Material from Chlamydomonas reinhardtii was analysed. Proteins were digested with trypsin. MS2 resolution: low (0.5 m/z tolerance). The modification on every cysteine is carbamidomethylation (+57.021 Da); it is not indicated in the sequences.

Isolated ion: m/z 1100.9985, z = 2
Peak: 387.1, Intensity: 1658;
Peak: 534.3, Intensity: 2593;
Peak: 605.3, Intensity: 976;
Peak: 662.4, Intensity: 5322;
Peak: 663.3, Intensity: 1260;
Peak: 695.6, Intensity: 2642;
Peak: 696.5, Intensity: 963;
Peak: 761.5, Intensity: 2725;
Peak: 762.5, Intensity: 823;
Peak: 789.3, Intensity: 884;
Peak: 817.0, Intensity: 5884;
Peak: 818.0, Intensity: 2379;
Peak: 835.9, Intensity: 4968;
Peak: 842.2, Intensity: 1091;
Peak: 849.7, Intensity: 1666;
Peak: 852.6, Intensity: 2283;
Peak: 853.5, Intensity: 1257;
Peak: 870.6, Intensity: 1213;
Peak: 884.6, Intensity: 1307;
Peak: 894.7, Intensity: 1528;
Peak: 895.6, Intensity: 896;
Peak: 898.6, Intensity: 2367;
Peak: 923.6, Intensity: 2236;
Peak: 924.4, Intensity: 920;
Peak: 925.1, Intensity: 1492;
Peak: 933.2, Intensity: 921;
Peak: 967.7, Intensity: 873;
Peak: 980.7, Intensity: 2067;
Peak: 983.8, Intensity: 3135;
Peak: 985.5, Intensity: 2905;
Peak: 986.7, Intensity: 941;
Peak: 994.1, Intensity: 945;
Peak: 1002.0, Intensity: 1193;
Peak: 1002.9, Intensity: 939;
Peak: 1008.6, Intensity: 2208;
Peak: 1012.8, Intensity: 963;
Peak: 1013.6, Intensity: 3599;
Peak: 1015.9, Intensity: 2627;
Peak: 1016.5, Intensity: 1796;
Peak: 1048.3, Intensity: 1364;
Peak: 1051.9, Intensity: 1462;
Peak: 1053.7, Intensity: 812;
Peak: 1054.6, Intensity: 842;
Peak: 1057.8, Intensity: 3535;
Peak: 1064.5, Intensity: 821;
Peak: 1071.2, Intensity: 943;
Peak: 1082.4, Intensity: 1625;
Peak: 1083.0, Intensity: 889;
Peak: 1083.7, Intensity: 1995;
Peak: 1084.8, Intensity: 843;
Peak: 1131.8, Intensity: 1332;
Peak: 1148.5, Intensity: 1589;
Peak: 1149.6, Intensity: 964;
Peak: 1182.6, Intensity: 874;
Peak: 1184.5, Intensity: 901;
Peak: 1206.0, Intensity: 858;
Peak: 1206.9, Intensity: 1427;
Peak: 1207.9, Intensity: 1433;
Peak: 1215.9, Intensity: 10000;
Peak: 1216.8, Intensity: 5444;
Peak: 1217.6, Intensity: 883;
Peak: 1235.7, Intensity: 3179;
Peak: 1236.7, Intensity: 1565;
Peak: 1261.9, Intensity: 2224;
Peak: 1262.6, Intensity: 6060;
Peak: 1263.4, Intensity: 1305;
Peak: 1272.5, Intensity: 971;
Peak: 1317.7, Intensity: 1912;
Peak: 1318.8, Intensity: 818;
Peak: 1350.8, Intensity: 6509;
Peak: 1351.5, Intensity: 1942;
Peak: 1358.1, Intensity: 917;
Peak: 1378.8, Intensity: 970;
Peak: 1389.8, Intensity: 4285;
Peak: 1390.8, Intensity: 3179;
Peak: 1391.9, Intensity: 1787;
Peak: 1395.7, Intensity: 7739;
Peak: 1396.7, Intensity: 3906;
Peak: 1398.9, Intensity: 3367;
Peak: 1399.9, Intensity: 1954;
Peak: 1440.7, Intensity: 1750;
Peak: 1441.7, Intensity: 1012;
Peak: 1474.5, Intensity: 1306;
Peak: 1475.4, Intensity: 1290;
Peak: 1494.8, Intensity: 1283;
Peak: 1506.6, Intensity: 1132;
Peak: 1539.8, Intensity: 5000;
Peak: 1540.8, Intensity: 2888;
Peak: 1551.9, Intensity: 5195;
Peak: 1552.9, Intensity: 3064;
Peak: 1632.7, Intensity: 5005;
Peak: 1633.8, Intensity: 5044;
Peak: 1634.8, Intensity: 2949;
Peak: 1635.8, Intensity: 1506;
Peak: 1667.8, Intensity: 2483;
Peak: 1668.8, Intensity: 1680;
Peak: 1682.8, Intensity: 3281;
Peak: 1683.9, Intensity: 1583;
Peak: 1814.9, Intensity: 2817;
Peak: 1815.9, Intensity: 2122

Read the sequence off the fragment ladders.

The neutral mass of the precursor (m/z 1100.9985, 2+) is 2199.982 Da.

Here is the y series, read from the C-terminus and starting from water plus a proton (19.018):
y ion 387.1: +368.1 = a gap, left open
y ion 534.3: +147.2 = F
y ion 605.3: +71.0 = A
y ion 662.4: +57.1 = G
y ion 761.5: +99.1 = V
y ion 898.6: +137.1 = H
y ion 985.5: +86.9 = S
y ion 1148.5: +163.0 = Y
y ion 1235.7: +87.2 = S
y ion 1395.7: +160.0 = C(+57.02)
y ion 1494.8: +99.1 = V
y ion 1551.9: +57.1 = G
y ion 1682.8: +130.9 = M
Between the last y ion and the whole peptide (MH+): 518.2 = a gap, left open

b ladder from the N-terminus, baseline proton = 1.007:
b ion 1440.7: +1439.7 = a gap, left open
b ion 1539.8: +99.1 = V
b ion 1667.8: +128.0 = possibly K/Q, or A + G (order not shown)
b ion 1814.9: +147.1 = F
Mass difference, last b ion to MH+ minus H2O: 368.1 = a gap, left open

From these steps alone: [518.2 Da]MGVCSYSHVGAF[368.1 Da].

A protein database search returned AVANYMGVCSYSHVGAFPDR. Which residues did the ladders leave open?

The gap of 518.2 is AVANY, calculated 518.249.
The gap of 368.1 is PDR, calculated 368.181.
Total: 2199.983 Da calculated, 2199.982 Da from the precursor.

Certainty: very high, 99%
Annotation:
387.1  y3
534.3  y4
605.3  y5
662.4  y6
761.5  y7
898.6  y8
985.5  y9
1148.5  y10
1235.7  y11
1395.7  y12
1494.8  y13
1551.9  y14
1682.8  y15
842.2  y15^2
923.6  y16^2
980.7  y17^2
1440.7  b13
1539.8  b14
1667.8  b16
1814.9  b17
663.3  y6+i
762.5  y7+i
986.7  y9+i
1149.6  y10+i
1236.7  y11+i
1396.7  y12+i
1441.7  b13+i
1540.8  b14+i
1552.9  y14+i
1668.8  b16+i
1683.9  y15+i
1815.9  b17+i